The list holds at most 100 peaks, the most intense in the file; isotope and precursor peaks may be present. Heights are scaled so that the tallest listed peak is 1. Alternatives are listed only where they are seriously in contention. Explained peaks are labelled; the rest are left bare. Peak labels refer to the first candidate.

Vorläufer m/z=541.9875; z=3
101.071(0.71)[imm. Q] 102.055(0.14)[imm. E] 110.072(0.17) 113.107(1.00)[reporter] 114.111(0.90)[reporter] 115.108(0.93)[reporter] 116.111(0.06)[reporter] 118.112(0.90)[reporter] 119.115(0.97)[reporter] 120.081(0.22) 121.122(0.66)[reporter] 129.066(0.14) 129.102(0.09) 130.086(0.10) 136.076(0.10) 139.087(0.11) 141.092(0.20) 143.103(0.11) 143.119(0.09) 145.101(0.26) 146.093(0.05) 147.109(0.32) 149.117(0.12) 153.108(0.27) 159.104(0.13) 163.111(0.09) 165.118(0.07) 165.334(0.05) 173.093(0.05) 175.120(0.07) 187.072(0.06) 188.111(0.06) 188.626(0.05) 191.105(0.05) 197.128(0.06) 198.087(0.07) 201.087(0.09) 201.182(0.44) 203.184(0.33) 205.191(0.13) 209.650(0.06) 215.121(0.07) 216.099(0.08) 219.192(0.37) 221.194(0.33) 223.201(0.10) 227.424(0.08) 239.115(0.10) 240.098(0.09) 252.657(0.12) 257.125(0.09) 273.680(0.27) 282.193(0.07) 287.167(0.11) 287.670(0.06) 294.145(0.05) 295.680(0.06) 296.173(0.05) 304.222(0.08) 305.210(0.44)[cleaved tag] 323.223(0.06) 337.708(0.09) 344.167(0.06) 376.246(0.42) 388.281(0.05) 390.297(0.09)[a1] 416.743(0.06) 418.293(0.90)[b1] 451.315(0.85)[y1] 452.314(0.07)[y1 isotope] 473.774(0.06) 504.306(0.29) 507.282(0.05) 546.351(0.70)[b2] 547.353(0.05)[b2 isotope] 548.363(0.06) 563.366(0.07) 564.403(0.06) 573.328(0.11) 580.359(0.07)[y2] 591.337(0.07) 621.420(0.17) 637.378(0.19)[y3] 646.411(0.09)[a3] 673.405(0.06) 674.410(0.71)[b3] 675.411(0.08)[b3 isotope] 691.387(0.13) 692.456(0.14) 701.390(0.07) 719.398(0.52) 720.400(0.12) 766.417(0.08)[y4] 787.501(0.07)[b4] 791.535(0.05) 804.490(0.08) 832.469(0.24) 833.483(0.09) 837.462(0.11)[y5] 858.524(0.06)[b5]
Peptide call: [+304.2054]-IQQIAEGEK[+304.2054] [firm]
Formula: C57[13C]14H122N18[15N]2O22
Monoisotopic mass: 1622.9453 Da
Share of listed intensity explained: 53%
Bond coverage: 8 of 8
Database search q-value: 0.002
Order taken from the database: none
Probable second peptide in the scan: [+304.2054]-AQSQLVAGIK[+304.2054], charge 3, m/z 541.67; its peaks: b2 504.306, b3 591.337, y3 621.420, y4 692.456, b4 719.398

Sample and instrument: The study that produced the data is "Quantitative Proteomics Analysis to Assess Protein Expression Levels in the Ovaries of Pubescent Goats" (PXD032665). Taxon: Capra hircus. Sample conditions: strain: Anhui white goat; material: ovary; itraq mix: prepubertal and pubertal ovaries. The digesting enzyme was trypsin. Instrument for these spectra: Q Exactive HF.